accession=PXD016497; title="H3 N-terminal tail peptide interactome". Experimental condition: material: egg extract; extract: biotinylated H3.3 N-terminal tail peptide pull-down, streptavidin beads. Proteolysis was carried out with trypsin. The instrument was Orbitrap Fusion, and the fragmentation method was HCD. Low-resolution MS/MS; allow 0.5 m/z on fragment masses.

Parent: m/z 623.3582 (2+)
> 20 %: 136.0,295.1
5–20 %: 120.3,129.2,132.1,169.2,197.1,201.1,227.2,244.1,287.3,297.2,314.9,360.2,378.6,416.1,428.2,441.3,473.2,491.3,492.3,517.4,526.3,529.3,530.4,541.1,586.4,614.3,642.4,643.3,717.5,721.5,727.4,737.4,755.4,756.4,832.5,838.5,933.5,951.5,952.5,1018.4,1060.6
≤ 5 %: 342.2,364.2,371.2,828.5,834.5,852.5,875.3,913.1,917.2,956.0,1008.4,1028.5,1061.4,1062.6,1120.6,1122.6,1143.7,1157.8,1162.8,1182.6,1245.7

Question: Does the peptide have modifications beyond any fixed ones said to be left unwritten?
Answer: No, there is none to report.

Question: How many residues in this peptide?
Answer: Residue count: 11.

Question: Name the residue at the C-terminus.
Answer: Leucine or isoleucine (L/I).

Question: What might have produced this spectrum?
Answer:
#1 LLTGQEIPVYL [near certain, 99%]

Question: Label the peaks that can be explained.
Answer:
| m/z | ion |
|---|---|
| 132.1 | y1 |
| 136.0 | immonium Y |
| 227.2 | b2 |
| 295.1 | y2 |
| 491.3 | y4 |
| 492.3 | y4 isotope |
| 586.4 | y5-18 |
| 642.4 | b6 |
| 643.3 | b6 isotope |
| 727.4 | a7 |
| 737.4 | b7-18 |
| 755.4 | b7 |
| 756.4 | b7 isotope |
| 834.5 | b8-18 |
| 852.5 | b8 |
| 933.5 | b9-18 |
| 951.5 | b9 |

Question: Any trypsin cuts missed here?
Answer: Count: 0.